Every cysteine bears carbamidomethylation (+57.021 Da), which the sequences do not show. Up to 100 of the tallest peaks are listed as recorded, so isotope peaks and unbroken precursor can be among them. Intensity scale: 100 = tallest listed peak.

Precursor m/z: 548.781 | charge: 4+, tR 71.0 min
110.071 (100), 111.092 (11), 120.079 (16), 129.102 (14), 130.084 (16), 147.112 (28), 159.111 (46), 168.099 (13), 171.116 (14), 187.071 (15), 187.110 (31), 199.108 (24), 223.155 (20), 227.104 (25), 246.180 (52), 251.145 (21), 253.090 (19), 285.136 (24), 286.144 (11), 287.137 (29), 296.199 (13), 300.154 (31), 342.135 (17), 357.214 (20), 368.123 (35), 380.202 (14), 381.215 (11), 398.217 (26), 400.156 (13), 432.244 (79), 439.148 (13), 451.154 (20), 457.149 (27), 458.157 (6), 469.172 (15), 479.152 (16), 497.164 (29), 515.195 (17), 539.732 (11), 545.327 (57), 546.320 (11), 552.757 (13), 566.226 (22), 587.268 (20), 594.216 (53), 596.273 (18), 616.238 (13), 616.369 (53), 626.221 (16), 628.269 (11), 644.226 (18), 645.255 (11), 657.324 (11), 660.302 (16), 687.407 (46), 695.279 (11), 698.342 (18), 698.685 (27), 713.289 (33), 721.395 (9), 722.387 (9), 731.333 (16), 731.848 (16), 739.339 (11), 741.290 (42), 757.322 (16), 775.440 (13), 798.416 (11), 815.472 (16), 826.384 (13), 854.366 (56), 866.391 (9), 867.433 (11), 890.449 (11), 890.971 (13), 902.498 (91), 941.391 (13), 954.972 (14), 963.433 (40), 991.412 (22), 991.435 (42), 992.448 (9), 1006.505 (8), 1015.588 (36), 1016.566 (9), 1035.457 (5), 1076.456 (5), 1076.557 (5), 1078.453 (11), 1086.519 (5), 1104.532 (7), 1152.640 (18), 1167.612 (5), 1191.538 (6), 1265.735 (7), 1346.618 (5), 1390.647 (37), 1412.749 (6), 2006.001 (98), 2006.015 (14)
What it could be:
1. VSPEDDHFLHLSQAALGEVK (99%)
Elemental formula: C97H150N26O32 | Intensity explained: 51% | Bonds covered: 16 of 19 | Measured neutral mass: 2191.095 Da
Fragment matches:
m/z 147.11: y1+
m/z 246.18: y2+
m/z 432.24: y4+
m/z 545.33: y5+
m/z 616.37: y6+
m/z 687.41: y7+
m/z 815.47: y8+
m/z 902.50: y9+
m/z 1015.59: y10+
m/z 1152.64: y11+
m/z 1265.74: y12+
m/z 775.44: y14++
m/z 890.45: y16++
m/z 954.97: y17++
m/z 2006.00: y18+
m/z 698.34: y19+++
m/z 187.11: b2+
m/z 129.10: y1-H2O+
m/z 130.08: y1-NH3+
m/z 357.21: y3-H2O+
m/z 159.11: a2+
m/z 287.14: internal SQA
m/z 300.15: internal LGE
m/z 368.12: internal DDH
m/z 398.22: internal HFL
m/z 497.16: internal EDDH
m/z 594.22: internal PEDDH
m/z 741.29: internal PEDDHF
m/z 110.07: imm. H
m/z 120.08: imm. F

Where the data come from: Sample conditions: organism: Hordeum vulgare; strain: Golden Promise; material: embryo; extract: phosphopeptide enrichment (HAMMOC, titania). Proteolysis was carried out with trypsin. The measurements were made on TripleTOF 5600.